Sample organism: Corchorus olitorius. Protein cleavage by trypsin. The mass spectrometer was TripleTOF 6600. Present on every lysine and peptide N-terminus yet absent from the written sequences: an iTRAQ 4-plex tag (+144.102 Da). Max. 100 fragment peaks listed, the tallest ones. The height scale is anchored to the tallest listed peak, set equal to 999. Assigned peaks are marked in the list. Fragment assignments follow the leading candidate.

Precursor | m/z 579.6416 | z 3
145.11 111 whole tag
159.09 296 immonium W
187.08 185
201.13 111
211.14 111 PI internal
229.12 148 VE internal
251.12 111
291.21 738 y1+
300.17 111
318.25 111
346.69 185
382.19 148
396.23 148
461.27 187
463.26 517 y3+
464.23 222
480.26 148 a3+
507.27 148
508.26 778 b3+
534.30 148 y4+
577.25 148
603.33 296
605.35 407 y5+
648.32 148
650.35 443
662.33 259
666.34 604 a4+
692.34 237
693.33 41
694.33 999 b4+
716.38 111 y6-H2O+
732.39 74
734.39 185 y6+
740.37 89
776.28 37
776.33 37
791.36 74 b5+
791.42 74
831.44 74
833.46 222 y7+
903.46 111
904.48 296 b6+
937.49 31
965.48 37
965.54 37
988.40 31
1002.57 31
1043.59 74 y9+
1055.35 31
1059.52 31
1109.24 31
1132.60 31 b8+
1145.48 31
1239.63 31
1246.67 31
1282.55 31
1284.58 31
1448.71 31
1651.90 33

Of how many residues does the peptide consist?
13 amino acid residues.

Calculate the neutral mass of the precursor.
The expression (m/z − 1.00728) × 3 evaluates to 1735.903 Da.

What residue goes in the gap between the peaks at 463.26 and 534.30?
They sit 71.04 apart, and that matches alanine (A) (residue mass 71.04).

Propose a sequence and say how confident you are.
1. DTFWPIVEAAGDK, 0.99

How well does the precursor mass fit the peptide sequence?
Computed m/z 579.6414, giving +0.3 ppm error.